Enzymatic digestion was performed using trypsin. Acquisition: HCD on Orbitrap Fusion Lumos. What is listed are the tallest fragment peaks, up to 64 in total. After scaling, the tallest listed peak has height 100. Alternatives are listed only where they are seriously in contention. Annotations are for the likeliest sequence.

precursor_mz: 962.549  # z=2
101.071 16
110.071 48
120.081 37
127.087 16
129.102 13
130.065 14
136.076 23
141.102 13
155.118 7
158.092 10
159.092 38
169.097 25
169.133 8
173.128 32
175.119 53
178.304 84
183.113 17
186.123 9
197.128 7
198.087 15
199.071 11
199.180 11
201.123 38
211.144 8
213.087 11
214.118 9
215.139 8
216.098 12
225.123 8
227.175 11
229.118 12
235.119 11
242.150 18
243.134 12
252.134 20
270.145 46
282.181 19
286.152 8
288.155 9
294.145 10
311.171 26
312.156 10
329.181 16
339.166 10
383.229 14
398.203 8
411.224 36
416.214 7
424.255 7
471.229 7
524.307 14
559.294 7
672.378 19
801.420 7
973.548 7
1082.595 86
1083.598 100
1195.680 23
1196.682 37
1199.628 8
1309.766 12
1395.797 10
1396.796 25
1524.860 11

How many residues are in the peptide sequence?
The peptide is 18 residues long.

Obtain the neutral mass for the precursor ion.
Neutral mass: 1923.083 Da; formula: (m/z − 1.00728) × 2.

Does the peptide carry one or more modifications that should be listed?
No, none to report.

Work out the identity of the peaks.
175.119 → y(1)
559.294 → y(5)
672.378 → y(6)
801.420 → y(7)
1082.595 → y(10)
1195.680 → y(11)
1395.797 → y(13)
201.123 → b(2)
288.155 → b(3)
158.092 → y(1)-NH3
286.152 → y(2)-NH3
471.229 → y(4)-NH3
183.113 → b(2)-H2O
270.145 → b(3)-H2O
383.229 → b(4)-H2O
173.128 → a(2)
282.181 → internal-IPA
311.171 → internal-SIQ-H2O
329.181 → internal-SIQ
411.224 → internal-PALE
416.214 → internal-SSIQ
524.307 → internal-PALEI
101.071 → immonium Q
1083.598 → y(10) isotope

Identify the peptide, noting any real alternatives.
1. ISSIQSIIPALEIANAQR: secure, 99%